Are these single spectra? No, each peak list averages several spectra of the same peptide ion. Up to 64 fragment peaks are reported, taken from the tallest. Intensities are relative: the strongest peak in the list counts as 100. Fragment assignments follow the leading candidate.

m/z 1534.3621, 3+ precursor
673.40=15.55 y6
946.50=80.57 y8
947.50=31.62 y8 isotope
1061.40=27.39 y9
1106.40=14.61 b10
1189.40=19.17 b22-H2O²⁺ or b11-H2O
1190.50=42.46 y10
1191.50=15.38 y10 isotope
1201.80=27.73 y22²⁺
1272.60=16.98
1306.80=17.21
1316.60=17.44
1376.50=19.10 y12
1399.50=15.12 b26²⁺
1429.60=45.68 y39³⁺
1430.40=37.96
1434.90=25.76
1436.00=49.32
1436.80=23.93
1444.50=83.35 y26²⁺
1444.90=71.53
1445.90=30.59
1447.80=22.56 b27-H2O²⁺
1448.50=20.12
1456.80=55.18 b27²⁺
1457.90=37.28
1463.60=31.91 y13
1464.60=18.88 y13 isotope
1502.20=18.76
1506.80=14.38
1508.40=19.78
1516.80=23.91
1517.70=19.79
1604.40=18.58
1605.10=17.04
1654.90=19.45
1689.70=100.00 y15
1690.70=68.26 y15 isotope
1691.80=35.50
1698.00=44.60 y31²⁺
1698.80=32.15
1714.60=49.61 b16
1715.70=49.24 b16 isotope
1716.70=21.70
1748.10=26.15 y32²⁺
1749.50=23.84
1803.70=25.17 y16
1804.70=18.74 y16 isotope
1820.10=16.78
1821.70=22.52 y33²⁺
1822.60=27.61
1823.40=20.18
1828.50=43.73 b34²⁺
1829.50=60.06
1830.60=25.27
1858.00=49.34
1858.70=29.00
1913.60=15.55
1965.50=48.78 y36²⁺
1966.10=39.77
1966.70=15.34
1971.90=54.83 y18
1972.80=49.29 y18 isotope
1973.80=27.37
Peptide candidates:
- SLDKEVSEAFTSTGFDC[Carbamidomethyl]HTSPVFSPANPESSVEDC[Carbamidomethyl]LAQLGER | 90%
Modifications: carbamidomethylation on C17 and carbamidomethylation on C35 | Elemental formula: C195H298N52O73S2 | Explained intensity: 55% | Bond coverage: 16 of 41

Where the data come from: Taxonomy: Rattus norvegicus. Fragmentation by CID. Expect fragment mass errors of up to 0.5 m/z.